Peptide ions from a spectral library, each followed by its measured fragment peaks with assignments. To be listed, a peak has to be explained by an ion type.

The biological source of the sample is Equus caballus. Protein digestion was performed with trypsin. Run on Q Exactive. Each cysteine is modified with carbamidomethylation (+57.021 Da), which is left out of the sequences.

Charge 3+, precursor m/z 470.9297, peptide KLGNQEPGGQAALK
130.087[65] (y1-NH3)
141.102[13] (b3-H2O++)
147.113[100] (y1)
212.103[18] (int(PGG))
242.186[17] (b2)
243.110[11] (int(GGQ))
260.197[40] (y2)
331.234[18] (y3)
340.162[39] (int(PGGQ))
396.225[15] (b4-NH3)
402.272[17] (y4)
411.200[30] (int(PGGQA))
413.251[15] (b4)
429.173[30] (int(GNQE))
482.237[33] (int(PGGQAA))
524.281[40] (b5-NH3)
541.312[24] (b5)
587.352[13] (y6)
644.373[55] (y7)
670.353[9] (b6)
741.426[81] (y8)
Estimated confidence: near certain

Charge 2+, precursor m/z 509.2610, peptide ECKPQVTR
133.043[2] (imm C(cam))
158.092[2] (y1-NH3)
175.119[13] (y1)
198.124[2] (int(PQ-CO))
226.119[12] (int(PQ))
259.140[2] (y2-NH3)
262.086[2] (a2)
272.070[4] (b2-H2O)
276.167[5] (y2)
289.133[6] (int(CK))
290.081[5] (b2)
300.677[1] (y5++)
325.187[7] (int(PQV))
358.209[2] (y3-NH3)
375.236[5] (y3)
426.235[2] (int(PQVT))
486.267[2] (y4-NH3)
500.256[2] (parent-H2O++)
503.294[8] (y4)
582.335[1] (y5-H2O)
583.321[6] (y5-NH3)
600.347[100] (y5)
728.442[12] (y6)
Estimated confidence: near certain

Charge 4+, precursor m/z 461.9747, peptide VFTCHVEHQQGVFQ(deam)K
130.087[95] (y1-NH3)
133.043[27] (imm C(cam))
147.113[100] (y1)
212.118[10] (y3++)
219.149[84] (a2)
247.144[19] (b2)
258.145[54] (y2-H2O)
276.155[26] (y2)
285.156[8] (int(QGV))
304.165[14] (int(GVF))
348.167[17] (int(HVE-H2O))
366.178[11] (int(HVE))
397.165[11] (int(CHV))
399.144[23] (int(TCH))
406.194[35] (y3-NH3)
423.224[59] (y3)
503.237[9] (int(HVEH))
526.209[9] (int(CHVE))
546.212[9] (int(FTCH))
579.314[36] (y5)
690.347[19] (y6-NH3)
707.374[10] (y6)
818.406[16] (y7-NH3)
835.432[10] (y7)
972.491[10] (y8)
1101.526[13] (y9)
Estimated confidence: near certain